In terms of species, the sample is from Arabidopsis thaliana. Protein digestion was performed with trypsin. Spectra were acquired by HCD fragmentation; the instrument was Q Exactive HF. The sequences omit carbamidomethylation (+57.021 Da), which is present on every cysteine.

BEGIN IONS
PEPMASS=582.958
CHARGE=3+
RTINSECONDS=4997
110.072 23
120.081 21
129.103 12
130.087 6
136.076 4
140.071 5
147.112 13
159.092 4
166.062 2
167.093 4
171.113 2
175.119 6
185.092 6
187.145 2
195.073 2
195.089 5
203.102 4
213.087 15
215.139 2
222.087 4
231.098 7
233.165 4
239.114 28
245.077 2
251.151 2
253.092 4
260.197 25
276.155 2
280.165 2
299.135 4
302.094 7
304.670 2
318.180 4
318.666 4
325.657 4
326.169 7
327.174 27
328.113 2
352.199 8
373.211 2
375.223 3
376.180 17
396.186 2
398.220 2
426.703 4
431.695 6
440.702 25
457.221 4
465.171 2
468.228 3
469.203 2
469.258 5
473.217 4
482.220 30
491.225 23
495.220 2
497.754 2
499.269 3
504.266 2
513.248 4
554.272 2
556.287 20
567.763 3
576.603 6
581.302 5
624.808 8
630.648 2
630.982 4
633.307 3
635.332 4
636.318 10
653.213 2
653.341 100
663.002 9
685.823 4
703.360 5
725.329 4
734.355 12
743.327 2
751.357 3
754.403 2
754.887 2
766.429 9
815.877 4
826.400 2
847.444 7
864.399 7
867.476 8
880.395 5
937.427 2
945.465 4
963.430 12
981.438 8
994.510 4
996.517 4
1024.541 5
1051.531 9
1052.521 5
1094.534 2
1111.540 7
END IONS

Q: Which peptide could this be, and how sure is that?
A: {"THLFHDETLPSFFR": "99%"}

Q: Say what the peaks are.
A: Imm-H (110.072) | Imm-F (120.081) | y(1) (175.119) | internal PS (185.092) | internal TL-CO (187.145) | internal ET-CO (203.102) | internal ET-H2O (213.087) | internal TL (215.139) | internal ET (231.098) | b(2) (239.114) | internal DE (245.077) | internal HL (251.151) | internal HD (253.092) | b(5)^2 (318.666) | y(5)^2 (327.174) | b(3) (352.199) | b(6)^2 (376.180) | internal HLF (398.220) | b(7)-H2O^2 (431.695) | b(7)^2 (440.702) | y(3) (469.258) | b(8)-H2O^2 (482.220) | b(8)^2 (491.225) | b(4) (499.269) | internal LFHD (513.248) | y(4) (556.287) | y(10)^2 (624.808) | y(5)-H2O (635.332) | b(5) (636.318) | y(5) (653.341) | b(6) (751.357) | y(12)^2 (754.887) | y(6) (766.429) | y(7) (867.476) | b(7) (880.395) | b(8)-H2O (963.430) | b(8) (981.438) | y(8) (996.517) | b(9) (1094.534) | y(9) (1111.540)
Probable second peptide in the scan: IGFLTDELEK/2 at m/z 582.81, with y(1) (147.112) | b(2) (171.113) | y(2) (276.155) | b(3) (318.180) | y(5) (633.307) | y(6) (734.355) | y(7) (847.444) | y(8) (994.510) | y(9) (1051.531)